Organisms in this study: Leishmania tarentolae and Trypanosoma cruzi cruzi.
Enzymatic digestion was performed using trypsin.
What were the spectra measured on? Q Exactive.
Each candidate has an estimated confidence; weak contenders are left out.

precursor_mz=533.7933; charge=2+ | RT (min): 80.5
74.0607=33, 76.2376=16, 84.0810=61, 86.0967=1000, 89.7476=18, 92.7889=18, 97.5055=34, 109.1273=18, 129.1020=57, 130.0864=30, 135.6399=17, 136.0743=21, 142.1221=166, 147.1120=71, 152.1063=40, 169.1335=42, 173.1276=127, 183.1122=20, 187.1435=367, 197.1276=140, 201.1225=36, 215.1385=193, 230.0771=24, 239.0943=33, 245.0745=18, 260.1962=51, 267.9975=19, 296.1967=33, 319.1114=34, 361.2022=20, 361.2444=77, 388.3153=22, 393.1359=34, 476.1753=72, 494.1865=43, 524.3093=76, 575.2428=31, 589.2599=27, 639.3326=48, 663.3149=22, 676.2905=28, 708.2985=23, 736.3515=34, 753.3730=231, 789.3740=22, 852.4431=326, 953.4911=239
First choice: ITVNDYTIK - 99%
Mods: none; Theoretical neutral mass: 1065.5706 Da; Error: +1.3 ppm; Explained intensity: 82%; Observed mass: 1065.572 Da; Residues the ladder does not order: none
Annotated peaks: 74.0607: imm(T); 84.0810: imm(K-NH3); 86.0967: imm(L/I); 129.1020: y1-H2O; 130.0864: y1-NH3; 136.0743: imm(Y); 147.1120: y1; 173.1276: int TV-CO; 183.1122: int TV-H2O; 187.1435: a2; 197.1276: b2-H2O; 201.1225: int TV; 215.1385: b2; 230.0771: int ND; 260.1962: y2; 296.1967: b3-H2O; 361.2444: y3; 494.1865: int NDYT; 524.3093: y4; 639.3326: y5; 736.3515: y6-NH3; 753.3730: y6; 789.3740: b7-H2O; 852.4431: y7; 953.4911: y8